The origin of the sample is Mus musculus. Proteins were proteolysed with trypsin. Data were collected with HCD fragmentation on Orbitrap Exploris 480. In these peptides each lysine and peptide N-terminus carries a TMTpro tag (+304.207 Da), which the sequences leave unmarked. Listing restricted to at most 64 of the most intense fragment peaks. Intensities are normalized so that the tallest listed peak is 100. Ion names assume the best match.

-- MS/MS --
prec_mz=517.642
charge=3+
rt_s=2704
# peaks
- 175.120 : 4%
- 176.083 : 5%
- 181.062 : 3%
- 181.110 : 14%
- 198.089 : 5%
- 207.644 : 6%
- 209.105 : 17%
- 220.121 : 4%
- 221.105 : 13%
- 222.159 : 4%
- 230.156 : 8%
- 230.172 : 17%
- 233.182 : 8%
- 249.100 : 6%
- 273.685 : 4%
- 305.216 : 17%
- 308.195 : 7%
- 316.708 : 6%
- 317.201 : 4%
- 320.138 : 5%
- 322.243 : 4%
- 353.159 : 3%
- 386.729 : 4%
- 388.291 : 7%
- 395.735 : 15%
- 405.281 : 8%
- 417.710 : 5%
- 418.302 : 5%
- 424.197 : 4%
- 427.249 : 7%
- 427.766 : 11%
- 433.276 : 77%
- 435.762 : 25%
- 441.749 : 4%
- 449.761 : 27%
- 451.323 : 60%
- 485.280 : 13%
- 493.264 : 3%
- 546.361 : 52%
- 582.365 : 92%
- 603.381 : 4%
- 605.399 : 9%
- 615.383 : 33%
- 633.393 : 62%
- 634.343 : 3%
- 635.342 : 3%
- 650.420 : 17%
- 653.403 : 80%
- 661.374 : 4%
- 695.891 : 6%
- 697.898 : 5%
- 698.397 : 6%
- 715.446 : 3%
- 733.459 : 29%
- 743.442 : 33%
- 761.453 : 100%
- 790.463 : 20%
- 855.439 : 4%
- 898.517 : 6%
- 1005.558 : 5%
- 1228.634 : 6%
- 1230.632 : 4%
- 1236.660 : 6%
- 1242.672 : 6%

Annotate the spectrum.
HA-CO internal 181.110, HA internal 209.105, whole tag 305.216, SQH internal 353.159, y4++ 395.735, a1+ 405.281, SQHA internal 424.197, b1+ 433.276, b5++ 449.761, y1+ 451.323, b6++ 485.280, b2+ 546.361, y2+ 582.365, a3+ 605.399, b3-H2O+ 615.383, b3+ 633.393, y3+ 653.403, a4+ 733.459, b4-H2O+ 743.442, b4+ 761.453, y4+ 790.463, b5+ 898.517, y6+ 1005.558

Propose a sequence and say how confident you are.
#1 QLSQHAMK [confident, 99%]

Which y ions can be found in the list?
y1, y2, y3, y4 and y6.

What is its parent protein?
Ubiquitin-protein ligase E3B (Ube3b, Q9ES34), residues 702 to 709.

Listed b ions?
b1, b2, b3, b4, b5 and b6.

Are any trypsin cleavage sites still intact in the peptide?
The peptide contains none.